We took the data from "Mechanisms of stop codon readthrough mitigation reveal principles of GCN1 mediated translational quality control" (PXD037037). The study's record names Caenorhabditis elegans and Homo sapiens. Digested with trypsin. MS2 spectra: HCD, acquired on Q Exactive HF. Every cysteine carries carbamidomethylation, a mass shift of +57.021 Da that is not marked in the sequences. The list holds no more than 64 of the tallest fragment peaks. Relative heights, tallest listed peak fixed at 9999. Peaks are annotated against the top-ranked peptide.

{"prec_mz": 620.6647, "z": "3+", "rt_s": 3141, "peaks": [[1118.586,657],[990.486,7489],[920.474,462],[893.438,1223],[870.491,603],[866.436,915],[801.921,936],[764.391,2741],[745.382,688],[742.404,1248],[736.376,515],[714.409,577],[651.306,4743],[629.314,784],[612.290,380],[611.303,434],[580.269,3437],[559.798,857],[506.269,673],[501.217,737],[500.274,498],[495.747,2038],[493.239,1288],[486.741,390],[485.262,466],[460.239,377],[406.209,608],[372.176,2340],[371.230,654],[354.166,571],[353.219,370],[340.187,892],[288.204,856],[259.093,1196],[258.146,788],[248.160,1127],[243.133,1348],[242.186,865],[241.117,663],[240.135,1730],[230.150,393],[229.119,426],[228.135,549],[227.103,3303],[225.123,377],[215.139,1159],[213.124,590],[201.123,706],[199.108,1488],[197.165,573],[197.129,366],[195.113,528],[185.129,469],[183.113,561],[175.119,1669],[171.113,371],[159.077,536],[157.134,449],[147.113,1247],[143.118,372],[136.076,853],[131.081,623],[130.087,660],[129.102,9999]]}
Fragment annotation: 131.081 [internal-AS-CO], 157.134 [internal-IA-CO], 159.077 [internal-AS], 175.119 [y(1)], 185.129 [internal-IA], 199.108 [internal-PE-CO], 215.139 [internal-EI-CO], 225.123 [internal-EI-H2O], 227.103 [internal-PE], 230.150 [a(2)], 240.135 [b(2)-H2O], 241.117 [b(2)-NH3], 242.186 [internal-LK], 243.133 [internal-EI], 258.146 [b(2)], 259.093 [internal-EE], 340.187 [internal-PEI], 353.219 [b(3)-H2O], 354.166 [internal-EIE-H2O], 371.230 [b(3)], 372.176 [internal-EIE], 406.209 [y(4)], 485.262 [internal-IEEL], 486.741 [y(10)-H2O++], 493.239 [y(5)], 495.747 [y(10)++], 500.274 [b(4)], 501.217 [internal-EIEE], 559.798 [y(11)++], 580.269 [y(6)], 611.303 [b(5)-H2O], 612.290 [b(5)-NH3], 629.314 [b(5)], 651.306 [y(7)], 714.409 [a(6)], 736.376 [y(14)-H2O++], 742.404 [b(6)], 745.382 [y(14)++], 764.391 [y(8)], 801.921 [y(15)++], 866.436 [y(16)++], 870.491 [b(7)], 893.438 [y(9)], 990.486 [y(10)], 1118.586 [y(11)]
Sequences that fit:
1. KEIEELKPEIASSGSSR (firm, 99%)
Modifications: none
Elemental formula: C78H134N22O30
Monoisotopic mass: 1858.9636 Da
Share of listed intensity explained: 72%
Cleavages seen: 14 of 16
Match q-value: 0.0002
Protein: Small ribosomal subunit protein RACK1 (rack-1, Q21215)
Residues: 271-287
Organism: Caenorhabditis elegans
Residues whose order the peaks leave open: G14-S16